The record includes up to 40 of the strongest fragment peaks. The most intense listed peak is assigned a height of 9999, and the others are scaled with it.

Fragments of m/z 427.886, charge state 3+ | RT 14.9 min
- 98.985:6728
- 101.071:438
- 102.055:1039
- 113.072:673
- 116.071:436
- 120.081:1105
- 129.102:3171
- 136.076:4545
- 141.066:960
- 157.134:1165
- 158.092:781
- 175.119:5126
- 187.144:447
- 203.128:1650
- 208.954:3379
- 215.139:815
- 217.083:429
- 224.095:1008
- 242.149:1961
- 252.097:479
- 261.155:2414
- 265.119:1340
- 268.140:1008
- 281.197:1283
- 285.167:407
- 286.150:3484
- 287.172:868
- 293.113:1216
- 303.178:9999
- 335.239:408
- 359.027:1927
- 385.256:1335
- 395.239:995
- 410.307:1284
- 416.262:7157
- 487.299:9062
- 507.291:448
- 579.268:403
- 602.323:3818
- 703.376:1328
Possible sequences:
1. [Carbamidomethyl]-TKYETDAIQR	75%
Peak identities: 303.178 (y2); 487.299 (y4); 416.262 (y3); 175.119 (y1); 136.076 (Y immonium); 602.323 (y5); 286.150 (y2-NH3); 242.149 (IQ internal); 265.119 (YE-CO internal); 703.376 (y6); 293.113 (YE internal); 102.055 (E immonium); 287.172 (b2); 158.092 (y1-NH3); 101.071 (Q immonium); 217.083 (TD internal); 285.167 (y2-H2O)

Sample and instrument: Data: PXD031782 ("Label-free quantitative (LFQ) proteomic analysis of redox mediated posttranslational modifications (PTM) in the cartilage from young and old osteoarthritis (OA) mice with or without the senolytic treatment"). Derived from Mus musculus. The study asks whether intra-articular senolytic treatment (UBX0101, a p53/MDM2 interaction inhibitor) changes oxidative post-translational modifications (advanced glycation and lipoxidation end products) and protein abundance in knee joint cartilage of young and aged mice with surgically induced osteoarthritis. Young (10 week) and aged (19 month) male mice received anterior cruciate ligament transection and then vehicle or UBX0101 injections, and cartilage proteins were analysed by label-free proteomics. Recorded for this sample: strain: C57BL/6; material: knee joint cartilage; health: osteoarthritis (anterior cruciate ligament transection). Cleavage enzyme: trypsin. Measurements were performed with Q Exactive HF as the instrument.